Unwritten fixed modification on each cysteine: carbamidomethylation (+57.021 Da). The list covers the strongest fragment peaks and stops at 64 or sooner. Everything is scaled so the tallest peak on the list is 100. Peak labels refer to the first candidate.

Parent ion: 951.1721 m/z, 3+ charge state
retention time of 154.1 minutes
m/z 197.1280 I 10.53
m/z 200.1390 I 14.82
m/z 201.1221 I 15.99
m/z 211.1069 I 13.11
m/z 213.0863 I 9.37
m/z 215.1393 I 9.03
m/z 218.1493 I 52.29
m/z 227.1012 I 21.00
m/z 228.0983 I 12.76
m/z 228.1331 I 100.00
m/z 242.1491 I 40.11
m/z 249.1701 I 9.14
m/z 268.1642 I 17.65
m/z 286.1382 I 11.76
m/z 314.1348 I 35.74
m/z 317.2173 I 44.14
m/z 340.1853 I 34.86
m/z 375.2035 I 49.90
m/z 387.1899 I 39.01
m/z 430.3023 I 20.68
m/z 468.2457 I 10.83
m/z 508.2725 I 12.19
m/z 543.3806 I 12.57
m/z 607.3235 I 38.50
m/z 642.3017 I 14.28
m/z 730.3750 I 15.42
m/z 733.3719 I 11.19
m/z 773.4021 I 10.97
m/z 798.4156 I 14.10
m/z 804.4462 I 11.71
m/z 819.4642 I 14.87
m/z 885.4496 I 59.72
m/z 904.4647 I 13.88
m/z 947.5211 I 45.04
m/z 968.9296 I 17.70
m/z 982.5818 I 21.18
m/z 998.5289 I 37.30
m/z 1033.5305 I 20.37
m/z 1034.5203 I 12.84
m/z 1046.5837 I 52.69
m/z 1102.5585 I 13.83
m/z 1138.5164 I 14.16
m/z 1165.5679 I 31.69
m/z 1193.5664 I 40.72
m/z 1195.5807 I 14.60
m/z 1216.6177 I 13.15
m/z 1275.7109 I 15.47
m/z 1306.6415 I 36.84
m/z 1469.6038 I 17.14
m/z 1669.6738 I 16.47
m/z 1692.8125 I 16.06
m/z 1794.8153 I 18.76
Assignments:
- y2 +AK, 218.1493
- y3 +V, 317.2173
- y4 +L, 430.3023
- y5 +I, 543.3806
- y7 +EM[+15.9949], 819.4642
- y8 +Q, 947.5211
- y9 +V, 1046.5837
- b2 +LQ, 242.1491
- b5 +VEH, 607.3235
- b9, 1033.5305
- b10 +C, 1193.5664
- b11 +I, 1306.6415
- b15, 1692.8125
- y2-H2O, 200.1390
- y2-NH3, 201.1221
- a10, 1165.5679
- int GLD, 286.1382
Matches:
  LQVEHPVTECITGLDLVQEM[+15.9949]ILVAK	99%
Mods: oxidation on M20; Precursor mass error: +2.6 ppm; Matched intensity: 40%; Backbone bonds with an ion: 13 of 24; Source protein: Propionyl-CoA carboxylase alpha chain, mitochondrial (Pcca, Q91ZA3); Residues: 350-374; Protein's organism: Mus musculus; Neutral mass: 2850.494 Da

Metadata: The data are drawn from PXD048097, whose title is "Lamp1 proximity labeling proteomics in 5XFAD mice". This one is from Mus musculus. Digested with trypsin. Setup: Q Exactive, HCD.